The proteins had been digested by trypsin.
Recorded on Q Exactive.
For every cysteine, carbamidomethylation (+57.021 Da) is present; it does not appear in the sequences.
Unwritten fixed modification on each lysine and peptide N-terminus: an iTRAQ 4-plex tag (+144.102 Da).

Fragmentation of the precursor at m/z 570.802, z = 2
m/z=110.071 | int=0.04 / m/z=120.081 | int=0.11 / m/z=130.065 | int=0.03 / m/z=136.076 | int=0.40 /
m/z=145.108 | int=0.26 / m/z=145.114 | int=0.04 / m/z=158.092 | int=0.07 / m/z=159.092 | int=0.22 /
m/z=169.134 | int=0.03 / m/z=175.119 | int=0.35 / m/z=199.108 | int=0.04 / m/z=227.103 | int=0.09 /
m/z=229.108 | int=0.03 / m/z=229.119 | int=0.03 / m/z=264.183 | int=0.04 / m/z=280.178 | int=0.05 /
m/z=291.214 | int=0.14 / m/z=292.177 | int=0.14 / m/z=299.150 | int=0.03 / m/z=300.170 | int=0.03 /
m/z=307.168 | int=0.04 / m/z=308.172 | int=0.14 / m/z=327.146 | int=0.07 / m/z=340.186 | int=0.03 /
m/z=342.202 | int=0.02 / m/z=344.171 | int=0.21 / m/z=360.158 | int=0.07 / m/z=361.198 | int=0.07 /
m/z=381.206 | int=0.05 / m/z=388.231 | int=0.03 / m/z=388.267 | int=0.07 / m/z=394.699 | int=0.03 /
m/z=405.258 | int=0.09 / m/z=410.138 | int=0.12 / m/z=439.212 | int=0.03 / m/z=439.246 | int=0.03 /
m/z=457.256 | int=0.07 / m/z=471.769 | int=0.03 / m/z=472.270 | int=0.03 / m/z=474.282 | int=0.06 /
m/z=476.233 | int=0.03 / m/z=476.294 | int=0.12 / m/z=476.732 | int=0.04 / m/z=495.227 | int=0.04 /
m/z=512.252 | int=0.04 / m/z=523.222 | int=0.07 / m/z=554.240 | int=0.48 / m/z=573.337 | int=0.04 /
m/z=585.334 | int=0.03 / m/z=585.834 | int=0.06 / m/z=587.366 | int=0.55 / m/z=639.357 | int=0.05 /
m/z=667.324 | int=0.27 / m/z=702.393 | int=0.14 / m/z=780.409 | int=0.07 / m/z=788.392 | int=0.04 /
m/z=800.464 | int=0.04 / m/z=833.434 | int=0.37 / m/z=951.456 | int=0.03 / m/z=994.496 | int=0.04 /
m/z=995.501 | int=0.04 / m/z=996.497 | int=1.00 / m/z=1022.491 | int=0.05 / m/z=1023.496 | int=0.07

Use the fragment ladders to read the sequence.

Precursor (2+) at m/z 570.802: neutral mass 1139.589 Da.

y fragments, read from the C-terminus, starting with one water and one proton (19.018):
y1 175.119: +156.101 = R
y2 361.198: +186.079 = W
y3 474.282: +113.084 = L/I
y4 587.366: +113.084 = L/I
y5 702.393: +115.027 = D
y6 833.434: +131.041 = M
Step from the last y ion to MH+: 307.16 = Y with the terminal +144.10

b-ion ladder, read starting at the N-terminus, from a single proton (1.007):
b1 308.172: +307.165 = Y with the terminal +144.10
b2 439.212: +131.040 = M
b3 554.240: +115.028 = D
b4 667.324: +113.084 = L/I
b5 780.409: +113.085 = L/I
Last b ion to MH+ minus water: 342.18 = a gap, perhaps R + W

The peptide YMDLLWR is the match, with a theoretical mass of 1139.592 Da. The masses do not tell L from I, so that choice is not read from the ladders.

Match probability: 99%
Explained peaks: 136.08 immonium Y; 145.11 cleaved tag; 158.09 y1-NH3; 159.09 immonium W; 175.12 y1; 229.12 internal DL; 280.18 a1; 300.17 internal LW; 308.17 b1; 342.20 internal DLL; 344.17 y2-NH3; 360.16 internal MDL; 361.20 y2; 439.21 b2; 457.26 y3-NH3; 474.28 y3; 554.24 b3; 587.37 y4; 667.32 b4; 702.39 y5; 780.41 b5; 833.43 y6